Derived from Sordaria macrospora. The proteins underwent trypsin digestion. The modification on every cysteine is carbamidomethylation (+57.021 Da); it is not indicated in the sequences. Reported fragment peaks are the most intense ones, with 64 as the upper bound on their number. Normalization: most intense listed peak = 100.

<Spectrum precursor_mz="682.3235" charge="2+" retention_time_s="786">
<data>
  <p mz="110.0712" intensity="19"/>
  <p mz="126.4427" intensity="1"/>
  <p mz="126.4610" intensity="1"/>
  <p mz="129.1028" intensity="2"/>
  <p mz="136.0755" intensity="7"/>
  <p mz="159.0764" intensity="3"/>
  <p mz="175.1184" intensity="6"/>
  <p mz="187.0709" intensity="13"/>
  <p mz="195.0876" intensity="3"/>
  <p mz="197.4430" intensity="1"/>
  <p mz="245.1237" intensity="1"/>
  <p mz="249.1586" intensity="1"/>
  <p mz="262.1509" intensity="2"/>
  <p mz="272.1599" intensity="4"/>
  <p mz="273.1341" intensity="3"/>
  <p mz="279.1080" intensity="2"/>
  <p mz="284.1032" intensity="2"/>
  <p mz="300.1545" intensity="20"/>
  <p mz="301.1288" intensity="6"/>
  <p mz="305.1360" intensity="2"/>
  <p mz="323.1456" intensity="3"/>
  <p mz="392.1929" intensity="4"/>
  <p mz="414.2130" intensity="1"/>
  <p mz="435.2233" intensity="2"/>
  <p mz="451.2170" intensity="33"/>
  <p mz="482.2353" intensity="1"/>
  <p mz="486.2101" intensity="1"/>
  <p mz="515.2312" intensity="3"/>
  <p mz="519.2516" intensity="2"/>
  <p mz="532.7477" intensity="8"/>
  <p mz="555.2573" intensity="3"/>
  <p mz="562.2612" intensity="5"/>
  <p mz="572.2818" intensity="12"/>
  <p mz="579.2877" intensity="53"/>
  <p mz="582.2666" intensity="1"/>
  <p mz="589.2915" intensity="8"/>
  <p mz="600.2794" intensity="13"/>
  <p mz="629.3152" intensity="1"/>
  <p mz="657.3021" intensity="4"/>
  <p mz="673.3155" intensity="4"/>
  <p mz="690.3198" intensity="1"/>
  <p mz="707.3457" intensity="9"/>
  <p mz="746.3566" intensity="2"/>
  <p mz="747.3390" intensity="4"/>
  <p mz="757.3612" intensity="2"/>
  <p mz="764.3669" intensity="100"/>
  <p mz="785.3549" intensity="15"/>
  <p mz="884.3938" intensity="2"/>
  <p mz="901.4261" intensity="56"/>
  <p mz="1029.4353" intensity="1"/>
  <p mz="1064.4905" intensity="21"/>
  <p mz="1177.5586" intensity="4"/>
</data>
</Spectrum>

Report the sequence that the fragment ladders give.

Neutral mass 1362.632 Da (precursor m/z 682.3235, 2+).

y series, C-terminal end first, starting from the mass of water plus a proton (19.018):
y1 175.1184: +156.1006 = R
y2 262.1509: +87.0325 = S
y4 482.2353: +220.0844 = a gap, perhaps G + Y
y5 579.2877: +97.0524 = P
y6 707.3457: +128.0580 = Q
y7 764.3669: +57.0212 = G
y8 901.4261: +137.0592 = H
y9 1064.4905: +163.0644 = Y
Remainder from the last y ion to MH+: 299.15 = a gap, perhaps L/I + W

From the N-terminus, the b series, with one proton (1.007) as its origin:
b? 187.0709: +186.0636 = a gap, perhaps W, or A + D, or E + G
b? 300.1545: +113.0836 = L/I
b? 600.2794: +300.1249 = a gap, perhaps H + Y, or N + W
b? 657.3021: +57.0227 = G
b? 785.3549: +128.0528 = Q

Partial sequence: <gap 186.0636>LYHGQP<gap 220.0844>SR. Each L may be isoleucine.

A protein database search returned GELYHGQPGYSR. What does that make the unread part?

- GE: calculated 186.064, observed 186.0636
- GY: calculated 220.085, observed 220.0844
The peptide's calculated mass is 1362.632 Da.

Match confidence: firm
Peak annotations:
110.0712 Imm-H
136.0755 Imm-Y
159.0764 a2
175.1184 y1
187.0709 b2
195.0876 HG internal
245.1237 y2-NH3
262.1509 y2
272.1599 a3
273.1341 YH-CO internal
300.1545 b3
301.1288 YH internal
323.1456 HGQ internal
414.2130 LYH internal
451.2170 y8 2+
482.2353 y4
486.2101 YHGQ internal
532.7477 y9 2+
562.2612 y5-NH3
572.2818 a5
579.2877 y5
582.2666 b5-H2O
589.2915 y10 2+
600.2794 b5
657.3021 b6
673.3155 precursor-H2O 2+
690.3198 y6-NH3
707.3457 y6
746.3566 y7-H2O
747.3390 y7-NH3
757.3612 a7
764.3669 y7
785.3549 b7
884.3938 y8-NH3
901.4261 y8
1064.4905 y9